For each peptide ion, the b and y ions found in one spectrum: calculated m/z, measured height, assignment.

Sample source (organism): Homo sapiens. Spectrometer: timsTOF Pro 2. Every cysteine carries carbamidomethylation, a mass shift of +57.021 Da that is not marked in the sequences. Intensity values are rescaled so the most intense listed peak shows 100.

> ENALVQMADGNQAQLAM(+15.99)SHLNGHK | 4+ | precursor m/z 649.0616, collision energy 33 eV
[811.397 100.0] "y15(2+)"|[626.317 86.1] "y11(2+)"|[655.341 77.5] "b6"|[972.445 57.9] "b9"|[786.381 51.4] "b7"|[904.429 48.6] "y17(2+)"
[527.282 47.4] "b5"|[505.745 45.2] "y9(2+)"|[939.447 42.5] "y8"|[868.910 41.2] "y16(2+)"|[315.130 37.8] "b3"|[1010.484 35.7] "y9"
[428.214 31.1] "b4"|[969.949 27.7] "y18(2+)"|[1251.626 21.5] "y11"|[705.379 19.4] "y6"|[455.236 19.1] "y4"

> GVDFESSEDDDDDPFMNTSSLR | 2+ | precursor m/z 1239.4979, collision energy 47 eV
[419.193 100.0] "b4"|[375.235 64.2] "y3"|[548.235 60.8] "b5"|[722.299 58.5] "b7"|[677.358 45.3] "y6"|[808.398 41.5] "y7"
[1397.600 34.4] "y12"|[1052.519 32.5] "y9"|[635.267 29.2] "b6"

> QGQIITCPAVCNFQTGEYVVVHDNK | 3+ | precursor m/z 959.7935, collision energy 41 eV
[314.146 100.0] "b3"|[905.415 94.5] "y15(2+)"|[261.156 87.4] "y2"|[427.230 69.2] "b4"|[810.447 60.4] "y7"|[801.392 57.7] "b7"
[1282.617 56.1] "y22(2+)"|[1159.574 52.7] "y10"|[1169.533 50.6] "y20(2+)"|[376.183 48.9] "y3"|[1119.009 47.3] "y19(2+)"|[1226.075 47.3] "y21(2+)"
[1038.994 45.1] "y18(2+)"|[1260.622 43.4] "y11"|[513.242 40.7] "y4"|[711.378 39.0] "y6"|[641.362 31.3] "b6"|[1388.680 22.0] "y12"
[1535.749 13.2] "y13"

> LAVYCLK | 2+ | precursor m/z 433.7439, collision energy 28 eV
[682.359 100.0] "y5"|[753.396 84.7] "y6"|[420.228 77.9] "y3"|[583.291 65.5] "y4"|[284.197 53.0] "b3"

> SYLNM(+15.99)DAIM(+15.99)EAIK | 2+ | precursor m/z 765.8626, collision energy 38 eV
[906.460 100.0] "y8"|[607.312 91.0] "y5"|[720.396 86.6] "y6"|[478.230 86.3] "b4"|[331.234 85.9] "y3"|[1053.495 71.9] "y9"
[460.277 62.5] "y4"|[1167.538 55.5] "y10"|[364.187 54.2] "b3"|[260.197 48.2] "y2"|[811.329 46.1] "b7"|[791.433 45.5] "y7"
[251.103 44.1] "b2"|[1071.448 43.1] "b9"|[1271.528 31.1] "b11"|[740.292 28.1] "b6"|[625.265 26.4] "b5"|[1280.622 22.4] "y11"
[1384.612 20.4] "b12"|[924.413 11.4] "b8"

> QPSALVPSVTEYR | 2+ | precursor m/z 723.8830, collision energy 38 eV
[851.426 100.0] "y7"|[338.182 73.9] "y2"|[384.188 73.9] "b4"|[1063.578 64.3] "y9"|[667.341 52.7] "y5"|[313.151 51.5] "b3"
[950.494 49.8] "y8"|[596.340 44.0] "b6"|[497.272 43.6] "b5"|[1221.647 32.4] "y11"|[568.273 32.0] "y4"|[1109.584 30.3] "b11"
[754.373 22.4] "y6"|[1134.615 19.1] "y10"

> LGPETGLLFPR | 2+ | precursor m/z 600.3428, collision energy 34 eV
[702.430 100.0] "y6"|[419.240 83.5] "y3"|[532.324 77.0] "y4"|[272.172 68.3] "y2"|[803.477 62.8] "y7"|[932.520 62.8] "y8"
[498.256 40.5] "b5"|[668.361 38.8] "b7"|[1086.594 38.8] "y10"|[928.514 38.5] "b9"|[645.408 36.3] "y5"|[781.445 30.1] "b8"
[1029.573 20.4] "y9"

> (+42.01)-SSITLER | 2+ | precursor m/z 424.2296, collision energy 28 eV
[631.377 100.0] "y5"|[518.293 78.8] "y4"|[417.246 39.5] "y3"|[330.166 31.3] "b3"|[718.409 19.9] "y6"

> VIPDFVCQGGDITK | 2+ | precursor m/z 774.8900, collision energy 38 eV
[590.314 100.0] "y6"|[977.472 83.5] "y9"|[718.373 74.7] "y7"|[1124.541 49.4] "y10"|[1336.620 45.6] "y12"|[361.245 43.4] "y3"
[572.308 33.5] "b5"|[878.404 33.0] "y8"

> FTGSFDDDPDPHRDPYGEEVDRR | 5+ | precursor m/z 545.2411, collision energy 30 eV
[770.299 100.0] "b7"|[560.773 95.5] "y9(2+)"|[393.177 85.2] "b4"|[337.683 83.0] "y5(2+)"|[618.286 80.7] "y10(2+)"|[331.220 72.7] "y2"
[446.247 71.6] "y3"|[885.326 61.4] "b8"|[801.826 57.4] "b14(2+)"|[674.358 49.4] "y5"|[919.432 41.5] "y15(2+)"|[1023.485 40.3] "y8"

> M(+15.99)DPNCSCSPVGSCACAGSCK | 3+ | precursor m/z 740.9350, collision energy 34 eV
[753.302 100.0] "y7"|[1057.386 96.8] "y10"|[682.265 89.0] "y6"|[913.332 76.1] "y8"|[968.291 68.4] "b8"|[1253.507 58.7] "y12"
[1164.412 49.0] "b10"|[474.165 48.4] "b4"|[522.234 33.5] "y5"

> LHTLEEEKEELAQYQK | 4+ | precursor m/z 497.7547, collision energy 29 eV
[566.293 100.0] "y4"|[490.756 73.3] "b8(2+)"|[555.277 73.3] "b9(2+)"|[637.330 52.3] "y5"|[676.341 50.0] "b11(2+)"|[619.799 49.7] "b10(2+)"
[869.431 46.7] "y14(2+)"|[251.150 45.0] "b2"|[440.232 38.0] "y7(2+)"|[438.235 36.3] "y3"|[852.410 35.7] "b7"|[980.505 30.3] "b8"
[594.325 29.3] "b5"|[275.171 23.7] "y2"|[723.367 21.7] "b6"|[1238.590 14.3] "b10"

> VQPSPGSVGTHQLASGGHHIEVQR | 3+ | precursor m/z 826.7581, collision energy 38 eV
[412.219 100.0] "b4"|[784.906 84.3] "y14(2+)"|[595.805 74.0] "y11(2+)"|[752.381 73.5] "b16(2+)"|[228.134 52.1] "b2"|[1077.544 49.6] "y21(2+)"
[644.373 46.3] "y5"|[781.432 46.3] "y6"|[1126.070 38.4] "y22(2+)"|[1032.533 22.7] "y9"

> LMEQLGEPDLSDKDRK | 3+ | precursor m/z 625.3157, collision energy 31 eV
[815.408 100.0] "y14(2+)"|[630.315 51.8] "y11(2+)"|[245.132 42.4] "b2"|[537.283 42.2] "y9(2+)"|[686.857 35.0] "y12(2+)"|[750.886 31.3] "y13(2+)"
[374.701 26.0] "y6(2+)"|[502.233 25.2] "b4"|[861.479 21.4] "y7"|[601.804 19.7] "y10(2+)"|[374.174 19.6] "b3"|[418.241 19.6] "y3"
[748.395 19.2] "y6"|[661.363 18.0] "y5"|[1073.559 16.8] "y9"|[976.506 16.5] "y8"|[1259.623 14.3] "y11"|[303.214 13.7] "y2"
[546.336 13.0] "y4"|[615.317 12.2] "b5"|[801.381 11.4] "b7"|[431.243 11.2] "y7(2+)"|[880.928 11.0] "y15(2+)"|[864.417 10.8] "b15(2+)"
[672.339 6.1] "b6"|[1013.461 6.0] "b9"